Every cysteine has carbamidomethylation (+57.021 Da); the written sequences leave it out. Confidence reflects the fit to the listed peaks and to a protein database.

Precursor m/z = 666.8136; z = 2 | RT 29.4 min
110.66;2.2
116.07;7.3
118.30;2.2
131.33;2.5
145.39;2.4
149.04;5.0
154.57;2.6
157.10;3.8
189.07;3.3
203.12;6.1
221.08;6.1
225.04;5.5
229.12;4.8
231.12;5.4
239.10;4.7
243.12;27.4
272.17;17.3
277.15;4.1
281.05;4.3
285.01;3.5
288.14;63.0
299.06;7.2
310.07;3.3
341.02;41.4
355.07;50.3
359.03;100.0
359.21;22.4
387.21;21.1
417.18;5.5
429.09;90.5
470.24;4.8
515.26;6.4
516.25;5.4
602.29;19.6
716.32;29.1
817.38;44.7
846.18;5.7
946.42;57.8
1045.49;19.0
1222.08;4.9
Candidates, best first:
1) VGMVETNSQDRP - 0.99
Intensity explained: 47%
Bond coverage: 10 of 11
Source protein: Peptidyl-prolyl cis-trans isomerase-like 1 (PPIL1, Q9Y3C6)
Protein positions: 142-153
Species: Homo sapiens
Observed mass: 1331.613 Da
Stretches of unproven order: V1-G2
Ion assignments:
110.66;2.2 "?"
116.07;7.3 "y(1)"
118.30;2.2 "?"
131.33;2.5 "?"
145.39;2.4 "?"
149.04;5.0 "?"
154.57;2.6 "?"
157.10;3.8 "b(2)"
189.07;3.3 "internal-GM"
203.12;6.1 "internal-MV-CO"
221.08;6.1 "?"
225.04;5.5 "?"
229.12;4.8 "internal-VE"
231.12;5.4 "internal-MV"
239.10;4.7 "?"
243.12;27.4 "?"
272.17;17.3 "y(2)"
277.15;4.1 "?"
281.05;4.3 "?"
285.01;3.5 "?"
288.14;63.0 "b(3)"
299.06;7.2 "?"
310.07;3.3 "?"
341.02;41.4 "?"
355.07;50.3 "?"
359.03;100.0 "?"
359.21;22.4 "a(4)"
387.21;21.1 "b(4)"
417.18;5.5 "internal-GMVE"
429.09;90.5 "?"
470.24;4.8 "?"
515.26;6.4 "y(4)"
516.25;5.4 "b(5)"
602.29;19.6 "y(5)"
716.32;29.1 "y(6)"
817.38;44.7 "y(7)"
846.18;5.7 "?"
946.42;57.8 "b(9)"
1045.49;19.0 "y(9)"
1222.08;4.9 "?"

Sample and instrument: The biological source of the sample is Homo sapiens. MS/MS fragmentation: HCD.